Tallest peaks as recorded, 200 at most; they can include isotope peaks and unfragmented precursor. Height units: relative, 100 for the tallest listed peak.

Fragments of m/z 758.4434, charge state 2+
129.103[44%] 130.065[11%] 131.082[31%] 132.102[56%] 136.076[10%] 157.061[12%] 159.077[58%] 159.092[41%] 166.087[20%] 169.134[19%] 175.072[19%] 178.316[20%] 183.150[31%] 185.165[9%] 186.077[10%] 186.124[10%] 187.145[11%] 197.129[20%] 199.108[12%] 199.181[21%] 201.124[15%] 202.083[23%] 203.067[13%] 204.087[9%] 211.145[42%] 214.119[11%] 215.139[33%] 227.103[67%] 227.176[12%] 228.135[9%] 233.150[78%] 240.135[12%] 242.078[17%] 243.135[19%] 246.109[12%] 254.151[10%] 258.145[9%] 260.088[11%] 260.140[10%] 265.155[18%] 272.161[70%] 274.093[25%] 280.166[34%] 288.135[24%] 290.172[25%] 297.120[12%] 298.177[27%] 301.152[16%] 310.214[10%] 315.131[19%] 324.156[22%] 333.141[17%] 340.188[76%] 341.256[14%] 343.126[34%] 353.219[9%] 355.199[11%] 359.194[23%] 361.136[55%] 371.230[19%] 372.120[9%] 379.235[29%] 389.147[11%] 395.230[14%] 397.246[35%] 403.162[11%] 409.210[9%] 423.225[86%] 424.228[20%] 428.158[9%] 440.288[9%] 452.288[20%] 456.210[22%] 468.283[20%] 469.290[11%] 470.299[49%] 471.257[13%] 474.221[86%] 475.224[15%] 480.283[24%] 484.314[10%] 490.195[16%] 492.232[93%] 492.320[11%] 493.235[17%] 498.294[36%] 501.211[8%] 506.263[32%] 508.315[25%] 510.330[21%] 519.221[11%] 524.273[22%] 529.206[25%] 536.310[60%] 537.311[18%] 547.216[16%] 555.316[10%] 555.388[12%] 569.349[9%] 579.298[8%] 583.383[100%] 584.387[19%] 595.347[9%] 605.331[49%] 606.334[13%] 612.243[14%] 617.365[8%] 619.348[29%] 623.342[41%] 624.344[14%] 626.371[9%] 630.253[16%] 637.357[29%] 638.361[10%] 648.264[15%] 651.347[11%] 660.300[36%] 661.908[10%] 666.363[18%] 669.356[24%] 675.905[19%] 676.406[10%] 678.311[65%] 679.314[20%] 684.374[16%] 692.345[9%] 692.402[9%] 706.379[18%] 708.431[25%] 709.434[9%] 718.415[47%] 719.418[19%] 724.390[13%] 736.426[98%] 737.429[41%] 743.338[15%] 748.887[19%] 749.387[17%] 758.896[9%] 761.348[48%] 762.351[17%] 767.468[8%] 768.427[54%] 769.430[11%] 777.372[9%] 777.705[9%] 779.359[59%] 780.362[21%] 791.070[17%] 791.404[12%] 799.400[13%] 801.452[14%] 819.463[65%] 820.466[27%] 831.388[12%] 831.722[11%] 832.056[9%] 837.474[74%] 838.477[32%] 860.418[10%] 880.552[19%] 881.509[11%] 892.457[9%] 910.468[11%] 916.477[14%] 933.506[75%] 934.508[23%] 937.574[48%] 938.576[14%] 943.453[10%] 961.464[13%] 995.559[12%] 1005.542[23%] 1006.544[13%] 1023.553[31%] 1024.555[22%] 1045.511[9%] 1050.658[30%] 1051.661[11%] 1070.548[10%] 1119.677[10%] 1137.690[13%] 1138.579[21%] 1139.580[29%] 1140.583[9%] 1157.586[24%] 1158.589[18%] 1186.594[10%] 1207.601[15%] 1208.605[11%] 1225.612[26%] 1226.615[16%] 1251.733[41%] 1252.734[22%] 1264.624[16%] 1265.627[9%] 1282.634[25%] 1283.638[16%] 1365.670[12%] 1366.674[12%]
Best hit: LEKVLPSLGISNVF [99%]
Monoisotopic mass: 1514.8708 Da; Precursor error: +0.9 ppm; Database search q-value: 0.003
Assignments: 166.087 = y1 | 265.155 = y2 | 933.506 = y9 | 243.135 = b2 | 371.230 = b3 | 470.299 = b4 | 583.383 = b5 | 767.468 = b7 | 880.552 = b8 | 937.574 = b9 | 1050.658 = b10 | 1137.690 = b11 | 569.349 = b11^2 | 1251.733 = b12 | 626.371 = b12^2 | 675.905 = b13^2 | 916.477 = y9-NH3 | 353.219 = b3-H2O | 452.288 = b4-H2O | 1119.677 = b11-H2O | 617.365 = b12-H2O^2 | 215.139 = a2 | 555.388 = a5 | 584.387 = b5 M+1 | 676.406 = b13^2 M+1 | 934.508 = y9 M+1 | 938.576 = b9 M+1 | 1051.661 = b10 M+1 | 1252.734 = b12 M+1

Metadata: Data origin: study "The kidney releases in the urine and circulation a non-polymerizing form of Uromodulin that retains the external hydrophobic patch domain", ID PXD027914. Material from Homo sapiens was analysed. Recorded for this sample: method: Orbitrap Fusion Lumos, chymotrypsin digest, EThcD. Proteins were cut into peptides with chymotrypsin. Peptides were fragmented with HCD.